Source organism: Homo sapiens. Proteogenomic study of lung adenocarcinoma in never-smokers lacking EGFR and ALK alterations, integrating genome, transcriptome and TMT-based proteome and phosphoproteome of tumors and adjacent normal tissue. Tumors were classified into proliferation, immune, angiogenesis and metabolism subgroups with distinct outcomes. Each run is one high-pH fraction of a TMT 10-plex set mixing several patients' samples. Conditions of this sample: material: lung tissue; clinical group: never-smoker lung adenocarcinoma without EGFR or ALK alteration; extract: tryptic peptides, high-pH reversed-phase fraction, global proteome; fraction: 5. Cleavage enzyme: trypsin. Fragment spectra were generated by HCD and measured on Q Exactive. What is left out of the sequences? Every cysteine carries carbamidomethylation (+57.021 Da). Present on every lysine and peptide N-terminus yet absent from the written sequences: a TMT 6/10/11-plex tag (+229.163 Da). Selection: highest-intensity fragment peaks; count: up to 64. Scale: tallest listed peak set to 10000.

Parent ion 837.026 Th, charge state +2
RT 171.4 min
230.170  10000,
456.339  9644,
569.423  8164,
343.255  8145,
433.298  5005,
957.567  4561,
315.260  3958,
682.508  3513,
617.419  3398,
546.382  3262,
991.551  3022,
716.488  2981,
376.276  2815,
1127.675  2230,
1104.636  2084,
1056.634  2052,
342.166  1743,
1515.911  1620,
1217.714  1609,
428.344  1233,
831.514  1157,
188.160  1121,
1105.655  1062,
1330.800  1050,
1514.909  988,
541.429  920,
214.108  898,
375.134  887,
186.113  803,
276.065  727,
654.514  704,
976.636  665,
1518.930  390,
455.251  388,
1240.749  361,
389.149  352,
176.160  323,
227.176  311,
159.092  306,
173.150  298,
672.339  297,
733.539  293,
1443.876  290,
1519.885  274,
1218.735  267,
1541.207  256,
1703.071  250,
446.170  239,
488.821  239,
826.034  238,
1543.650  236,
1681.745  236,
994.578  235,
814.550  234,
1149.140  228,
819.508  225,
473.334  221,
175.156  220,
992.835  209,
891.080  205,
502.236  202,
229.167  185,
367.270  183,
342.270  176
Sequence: LLLICDVALGK
P(correct): 0.99
PTMs: only the fixed ones
Calculated mass: 1672.0363 Da
Matched intensity: 84%
Bond coverage: 10 of 10
Protein match: Protein mono-ADP-ribosyltransferase PARP4 (PARP4, Q9UKK3)
Residues: 499-509
Residues whose order the peaks leave open: none
Peak identities:
227.18 → internal LL
230.17 → tag ion
276.07 → internal CD
315.26 → a1+
343.26 → b1+
375.13 → internal CDV
376.28 → y1+
389.15 → internal ICD
428.34 → a2+
433.30 → y2+
446.17 → internal CDVA
456.34 → b2+
502.24 → internal LICD
541.43 → a3+
546.38 → y3+
569.42 → b3+
617.42 → y4+
654.51 → a4+
682.51 → b4+
716.49 → y5+
831.51 → y6+
957.57 → b6+
991.55 → y7+
1056.63 → b7+
1104.64 → y8+
1127.68 → b8+
1217.71 → y9+
1240.75 → b9+
1330.80 → y10+